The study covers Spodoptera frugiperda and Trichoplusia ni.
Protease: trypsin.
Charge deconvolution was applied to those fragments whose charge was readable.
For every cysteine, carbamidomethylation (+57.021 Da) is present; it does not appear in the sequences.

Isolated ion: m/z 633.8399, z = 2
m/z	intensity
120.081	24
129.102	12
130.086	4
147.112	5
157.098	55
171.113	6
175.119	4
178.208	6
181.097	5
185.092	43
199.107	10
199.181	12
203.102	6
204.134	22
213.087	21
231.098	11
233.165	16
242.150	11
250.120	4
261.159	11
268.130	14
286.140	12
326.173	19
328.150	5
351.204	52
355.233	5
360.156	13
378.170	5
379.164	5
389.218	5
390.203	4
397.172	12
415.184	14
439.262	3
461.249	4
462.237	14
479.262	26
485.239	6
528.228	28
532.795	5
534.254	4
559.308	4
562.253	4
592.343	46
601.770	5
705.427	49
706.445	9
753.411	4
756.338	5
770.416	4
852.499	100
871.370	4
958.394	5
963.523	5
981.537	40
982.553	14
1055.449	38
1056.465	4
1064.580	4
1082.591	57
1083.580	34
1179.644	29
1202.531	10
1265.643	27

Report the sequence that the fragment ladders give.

Taking the precursor at m/z 633.8399 with its charge of 2+, we get a neutral mass of 1265.665 Da.

y ions read from the C-terminal end; the starting point is water plus a proton (19.018):
y1 147.112: +128.094 = K
y2 204.134: +57.022 = G
y3 351.204: +147.070 = F
y4 479.262: +128.058 = Q
y5 592.343: +113.081 = L/I
y6 705.427: +113.084 = L/I
y7 852.499: +147.072 = F
y8 981.537: +129.038 = E
y9 1082.591: +101.054 = T
y10 1179.644: +97.053 = P
Gap from the last y ion to MH+: 87.03 = S

b ladder, read from the N-terminal end, beginning with a proton (1.007):
b2 185.092: +184.085 = a mass that would fit P + S
b3 286.140: +101.048 = T
b4 415.184: +129.044 = E
b5 562.253: +147.069 = F

The spectrum is assigned to SPTEFLLQFGK, calculated mass 1265.666 Da. The mass differences alone cannot distinguish L from I.

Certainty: secure
Matched peaks: {"immonium F": 120.081, "y1-H2O+": 129.102, "y1-NH3+": 130.086, "y1+": 147.112, "a2+": 157.098, "internal-PT-CO": 171.113, "internal-PT-H2O": 181.097, "b2+": 185.092, "internal-PT": 199.107, "internal-TE-CO": 203.102, "y2+": 204.134, "internal-TE-H2O": 213.087, "internal-TE": 231.098, "internal-FL-CO": 233.165, "internal-LQ": 242.150, "internal-FL": 261.159, "b3-H2O+": 268.130, "b3+": 286.140, "internal-PTE": 328.150, "y3+": 351.204, "internal-LLQ": 355.233, "internal-TEF-H2O": 360.156, "internal-TEF": 378.170, "internal-LQF": 389.218, "internal-EFL": 390.203, "b4-H2O+": 397.172, "b4+": 415.184, "y4-H2O+": 461.249, "y4-NH3+": 462.237, "y4+": 479.262, "y9-H2O++": 532.795, "a5+": 534.254, "b5+": 562.253, "y5+": 592.343, "y6+": 705.427, "b7-H2O+": 770.416, "y7+": 852.499, "y8-H2O+": 963.523, "y8+": 981.537, "y9-H2O+": 1064.580, "y9+": 1082.591, "y10+": 1179.644}